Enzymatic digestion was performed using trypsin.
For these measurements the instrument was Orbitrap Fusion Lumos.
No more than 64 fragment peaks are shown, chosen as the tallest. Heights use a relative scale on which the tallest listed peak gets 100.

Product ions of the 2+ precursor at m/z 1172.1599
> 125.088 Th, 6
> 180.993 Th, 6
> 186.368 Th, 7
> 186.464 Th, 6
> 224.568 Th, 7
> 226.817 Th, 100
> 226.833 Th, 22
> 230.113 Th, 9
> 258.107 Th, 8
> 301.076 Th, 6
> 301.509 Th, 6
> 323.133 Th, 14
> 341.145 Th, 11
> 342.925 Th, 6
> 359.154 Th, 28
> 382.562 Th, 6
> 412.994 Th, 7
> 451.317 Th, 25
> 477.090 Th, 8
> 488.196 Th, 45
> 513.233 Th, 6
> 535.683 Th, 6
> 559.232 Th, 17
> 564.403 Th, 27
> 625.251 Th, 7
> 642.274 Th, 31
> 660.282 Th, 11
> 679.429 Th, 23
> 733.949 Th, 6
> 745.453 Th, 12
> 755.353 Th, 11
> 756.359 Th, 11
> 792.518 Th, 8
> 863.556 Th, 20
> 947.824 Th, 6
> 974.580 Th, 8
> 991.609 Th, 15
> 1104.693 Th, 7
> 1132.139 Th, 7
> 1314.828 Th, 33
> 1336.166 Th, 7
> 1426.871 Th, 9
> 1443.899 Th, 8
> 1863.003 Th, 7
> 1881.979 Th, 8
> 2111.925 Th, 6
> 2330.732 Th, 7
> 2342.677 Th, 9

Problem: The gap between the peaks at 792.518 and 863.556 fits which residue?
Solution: The step is 71.038; alanine (A) has residue mass 71.037 and matches it.

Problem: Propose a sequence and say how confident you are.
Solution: [Acetyl]-STQEATLQQPLLQAIDLK[TMTpro]
Match confidence: firm
Not ruled out: -

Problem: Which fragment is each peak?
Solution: 230.113 internal TQ; 258.107 internal QE; 341.145 b(3)-H2O; 359.154 b(3); 451.317 y(1); 488.196 b(4); 559.232 b(5); 564.403 y(2); 642.274 b(6)-H2O; 660.282 b(6); 679.429 y(3); 755.353 b(7)-H2O; 792.518 y(4); 863.556 y(5); 974.580 y(6)-NH3; 991.609 y(6); 1104.693 y(7); 1314.828 y(9)

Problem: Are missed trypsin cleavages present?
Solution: No missed cleavages.